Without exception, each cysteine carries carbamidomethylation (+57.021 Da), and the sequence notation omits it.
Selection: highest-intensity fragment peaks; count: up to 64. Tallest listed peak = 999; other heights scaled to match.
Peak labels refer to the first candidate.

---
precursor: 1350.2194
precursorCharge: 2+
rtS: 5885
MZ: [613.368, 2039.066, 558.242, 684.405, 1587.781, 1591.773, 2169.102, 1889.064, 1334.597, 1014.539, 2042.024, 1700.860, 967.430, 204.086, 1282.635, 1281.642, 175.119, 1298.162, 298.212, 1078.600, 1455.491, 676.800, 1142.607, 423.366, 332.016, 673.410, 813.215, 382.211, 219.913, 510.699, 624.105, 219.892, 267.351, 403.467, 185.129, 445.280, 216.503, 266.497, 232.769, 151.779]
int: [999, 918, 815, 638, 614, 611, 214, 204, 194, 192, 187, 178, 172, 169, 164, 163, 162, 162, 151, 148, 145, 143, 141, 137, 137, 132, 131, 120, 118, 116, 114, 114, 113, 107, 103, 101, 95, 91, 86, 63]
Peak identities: 175.12 y1 +R; 613.37 y5; 684.41 y6 +A; 1014.54 y9 +GCI; 1142.61 y10 +Q; 1587.78 y14; 1700.86 y15 +I; 2039.07 y18 +PLQ; 185.13 b2 +AI; 298.21 b3 +L; 445.28 b4 +F
Assignment: AILFSQPLQITDTQQGCIAPVELR isolated at M+1 (90%)
Mods: only the fixed ones | Formula: C119H196N32O37S | Monoisotopic mass: 2697.4160 Da | Cleavages seen: 11 of 23 | Protein: NHL repeat-containing protein 2 (NHLRC2, Q8NBF2) | Location: 700-723 | Organism: Homo sapiens | Precursor neutral mass: 2698.424 Da (M+1 peak) | Order not fixed by the main ion series: A1-I2, S5-Q6, P7-Q9, T11-Q14, G16-I18, P20-L23

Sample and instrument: Species sampled: Homo sapiens. Sample conditions: strain: NB4; material: cells; medium: RPMI-1640; method: label-free nanoLC-MS/MS, Q Exactive, Top10 HCD. The digestion used trypsin. For these spectra the fragmentation method was HCD.